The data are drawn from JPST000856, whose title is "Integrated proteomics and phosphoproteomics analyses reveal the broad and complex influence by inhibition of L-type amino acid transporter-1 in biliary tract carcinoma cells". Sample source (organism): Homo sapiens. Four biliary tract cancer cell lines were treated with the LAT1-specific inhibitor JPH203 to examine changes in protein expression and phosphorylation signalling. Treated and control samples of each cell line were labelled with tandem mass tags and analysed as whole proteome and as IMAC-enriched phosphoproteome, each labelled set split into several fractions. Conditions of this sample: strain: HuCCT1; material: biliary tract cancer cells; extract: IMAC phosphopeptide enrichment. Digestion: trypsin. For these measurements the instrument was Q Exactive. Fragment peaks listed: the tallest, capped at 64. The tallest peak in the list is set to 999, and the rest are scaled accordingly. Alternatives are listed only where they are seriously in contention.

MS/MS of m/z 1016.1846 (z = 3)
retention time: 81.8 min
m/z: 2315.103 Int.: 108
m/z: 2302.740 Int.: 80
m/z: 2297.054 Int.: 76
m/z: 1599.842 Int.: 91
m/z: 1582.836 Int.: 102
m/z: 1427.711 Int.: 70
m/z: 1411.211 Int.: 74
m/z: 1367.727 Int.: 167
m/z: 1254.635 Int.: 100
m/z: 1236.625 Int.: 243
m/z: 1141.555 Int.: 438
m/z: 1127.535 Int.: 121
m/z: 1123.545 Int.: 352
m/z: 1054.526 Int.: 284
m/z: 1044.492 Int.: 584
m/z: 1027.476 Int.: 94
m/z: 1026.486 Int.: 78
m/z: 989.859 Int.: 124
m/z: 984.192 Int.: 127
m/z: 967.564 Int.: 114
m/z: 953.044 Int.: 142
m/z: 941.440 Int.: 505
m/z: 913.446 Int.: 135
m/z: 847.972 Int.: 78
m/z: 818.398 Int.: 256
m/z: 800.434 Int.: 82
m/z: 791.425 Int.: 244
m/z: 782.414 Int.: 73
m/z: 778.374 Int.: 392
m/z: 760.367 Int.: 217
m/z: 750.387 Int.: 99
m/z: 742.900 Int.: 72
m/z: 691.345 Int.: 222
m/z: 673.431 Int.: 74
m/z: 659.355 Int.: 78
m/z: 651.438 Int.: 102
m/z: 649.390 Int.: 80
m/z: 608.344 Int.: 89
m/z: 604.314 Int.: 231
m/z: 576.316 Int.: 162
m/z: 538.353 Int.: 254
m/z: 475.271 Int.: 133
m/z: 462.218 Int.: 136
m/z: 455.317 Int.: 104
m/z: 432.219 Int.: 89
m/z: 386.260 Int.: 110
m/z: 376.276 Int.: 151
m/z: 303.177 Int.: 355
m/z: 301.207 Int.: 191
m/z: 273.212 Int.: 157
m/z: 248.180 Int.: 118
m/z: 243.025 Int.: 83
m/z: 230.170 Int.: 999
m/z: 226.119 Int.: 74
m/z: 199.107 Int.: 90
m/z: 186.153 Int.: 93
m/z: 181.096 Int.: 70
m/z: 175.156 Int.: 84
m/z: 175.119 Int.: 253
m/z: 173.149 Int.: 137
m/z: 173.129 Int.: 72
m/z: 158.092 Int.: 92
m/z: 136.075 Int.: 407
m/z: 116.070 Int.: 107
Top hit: [TMT6plex]-ASSESSYLSILPK[TMT6plex]T[Phospho]PEGISEEQR - almost certain, 99%
Elemental formula: C123[13C]8H215N30[15N]2O48P | Calculated monoisotopic mass: 3045.5313 Da | Matched intensity: 72% | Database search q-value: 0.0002 | Source protein: Pleckstrin homology-like domain family B member 2 (PHLDB2, Q86SQ0) | Protein's organism: Homo sapiens | Neutral mass: 3045.532 Da | Stretches of unproven order: P12-T14, P15-E16, G17-E20
Assigned peaks:
m/z: 2315.103 Int.: 108 (unassigned)
m/z: 2302.740 Int.: 80 (unassigned)
m/z: 2297.054 Int.: 76 (unassigned)
m/z: 1599.842 Int.: 91 (unassigned)
m/z: 1582.836 Int.: 102 (unassigned)
m/z: 1427.711 Int.: 70 (b22-H2O^2+)
m/z: 1411.211 Int.: 74 (unassigned)
m/z: 1367.727 Int.: 167 (b11)
m/z: 1254.635 Int.: 100 (b10)
m/z: 1236.625 Int.: 243 (b10-H2O)
m/z: 1141.555 Int.: 438 (b9)
m/z: 1127.535 Int.: 121 (y10-H3PO4)
m/z: 1123.545 Int.: 352 (b9-H2O)
m/z: 1054.526 Int.: 284 (b8)
m/z: 1044.492 Int.: 584 (y9)
m/z: 1027.476 Int.: 94 (y9-NH3)
m/z: 1026.486 Int.: 78 (y9-H2O)
m/z: 989.859 Int.: 124 (unassigned)
m/z: 984.192 Int.: 127 (unassigned)
m/z: 967.564 Int.: 114 (unassigned)
m/z: 953.044 Int.: 142 (b14-H3PO4^2+)
m/z: 941.440 Int.: 505 (b7)
m/z: 913.446 Int.: 135 (a7)
m/z: 847.972 Int.: 78 (y13-H3PO4^2+)
m/z: 818.398 Int.: 256 (y7)
m/z: 800.434 Int.: 82 (unassigned)
m/z: 791.425 Int.: 244 (y12-H3PO4^2+)
m/z: 782.414 Int.: 73 (unassigned)
m/z: 778.374 Int.: 392 (b6)
m/z: 760.367 Int.: 217 (b6-H2O)
m/z: 750.387 Int.: 99 (unassigned)
m/z: 742.900 Int.: 72 (y11-H3PO4^2+)
m/z: 691.345 Int.: 222 (b5)
m/z: 673.431 Int.: 74 (unassigned)
m/z: 659.355 Int.: 78 (unassigned)
m/z: 651.438 Int.: 102 (unassigned)
m/z: 649.390 Int.: 80 (unassigned)
m/z: 608.344 Int.: 89 (unassigned)
m/z: 604.314 Int.: 231 (b4)
m/z: 576.316 Int.: 162 (a4)
m/z: 538.353 Int.: 254 (unassigned)
m/z: 475.271 Int.: 133 (b3)
m/z: 462.218 Int.: 136 (unassigned)
m/z: 455.317 Int.: 104 (internal-PK[TMT6plex])
m/z: 432.219 Int.: 89 (y3)
m/z: 386.260 Int.: 110 (unassigned)
m/z: 376.276 Int.: 151 (unassigned)
m/z: 303.177 Int.: 355 (y2)
m/z: 301.207 Int.: 191 (b1)
m/z: 273.212 Int.: 157 (a1)
m/z: 248.180 Int.: 118 (unassigned)
m/z: 243.025 Int.: 83 (unassigned)
m/z: 230.170 Int.: 999 (whole tag)
m/z: 226.119 Int.: 74 (unassigned)
m/z: 199.107 Int.: 90 (unassigned)
m/z: 186.153 Int.: 93 (unassigned)
m/z: 181.096 Int.: 70 (unassigned)
m/z: 175.156 Int.: 84 (unassigned)
m/z: 175.119 Int.: 253 (y1)
m/z: 173.149 Int.: 137 (unassigned)
m/z: 173.129 Int.: 72 (unassigned)
m/z: 158.092 Int.: 92 (y1-NH3)
m/z: 136.075 Int.: 407 (imm Y)
m/z: 116.070 Int.: 107 (unassigned)